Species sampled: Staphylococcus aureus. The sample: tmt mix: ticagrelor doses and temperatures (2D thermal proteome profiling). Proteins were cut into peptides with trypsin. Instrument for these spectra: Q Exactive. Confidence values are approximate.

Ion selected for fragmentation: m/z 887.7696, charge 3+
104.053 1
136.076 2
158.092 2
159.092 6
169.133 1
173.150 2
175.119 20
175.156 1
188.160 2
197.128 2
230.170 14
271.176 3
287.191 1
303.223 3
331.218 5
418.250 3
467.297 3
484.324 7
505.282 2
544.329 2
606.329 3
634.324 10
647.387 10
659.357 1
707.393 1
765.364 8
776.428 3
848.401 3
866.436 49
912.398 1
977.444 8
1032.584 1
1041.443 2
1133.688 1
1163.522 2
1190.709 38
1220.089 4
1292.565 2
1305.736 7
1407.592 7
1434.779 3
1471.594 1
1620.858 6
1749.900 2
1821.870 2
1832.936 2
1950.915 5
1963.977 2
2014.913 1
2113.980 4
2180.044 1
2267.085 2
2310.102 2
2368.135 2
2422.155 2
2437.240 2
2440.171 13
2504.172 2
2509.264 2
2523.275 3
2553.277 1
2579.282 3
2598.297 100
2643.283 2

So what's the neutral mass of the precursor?
2660.287 Da, obtained as 3 × (m/z − 1.00728).

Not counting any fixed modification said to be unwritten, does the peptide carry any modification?
Yes. Present: a TMT 6/10/11-plex tag on the N-terminus, oxidation on M6 and a TMT 6/10/11-plex tag on K12.

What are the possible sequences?
  [+229.1629]-TSSEMM[+15.9949]EWEDGK[+229.1629]EYPVIR (0.98)

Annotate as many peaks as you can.
y(1): 175.119
y(4): 484.324
y(5): 647.387
y(6): 776.428
y(7): 1133.688
y(8): 1190.709
y(9): 1305.736
y(10): 1434.779
y(11): 1620.858
y(12): 1749.900
b(1): 331.218
b(2): 418.250
b(3): 505.282
b(4): 634.324
b(5): 765.364
b(6): 912.398
b(7): 1041.443
b(10): 1471.594
b(13): 2014.913
y(1)-NH3: 158.092
y(2)-NH3: 271.176
y(4)-NH3: 467.297
y(13)-CH4SO: 1832.936
y(14)-CH4SO: 1963.977
y(16)-CH4SO: 2180.044
y(17)-CH4SO: 2267.085
b(6)-CH4SO: 848.401
b(7)-CH4SO: 977.444
b(8)-CH4SO: 1163.522
b(9)-CH4SO: 1292.565
b(10)-CH4SO: 1407.592
b(12)-CH4SO: 1821.870
b(13)-CH4SO: 1950.915
b(14)-CH4SO: 2113.980
b(16)-CH4SO: 2310.102
a(1): 303.223
a(4): 606.329
precursor-CH4SO+++: 866.436
int. PV-CO: 169.133
int. PV: 197.128
int. GK[+229.1629]E: 544.329
int. EDGK[+229.1629]: 659.357
int. GK[+229.1629]EY: 707.393
imm M: 104.053
imm Y: 136.076
imm W: 159.092
intact tag: 230.170

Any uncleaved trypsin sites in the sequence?
The chain stayed uncut after K12, which makes 1.

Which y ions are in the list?
y1, y4, y5, y6, y7, y8, y9, y10, y11 and y12.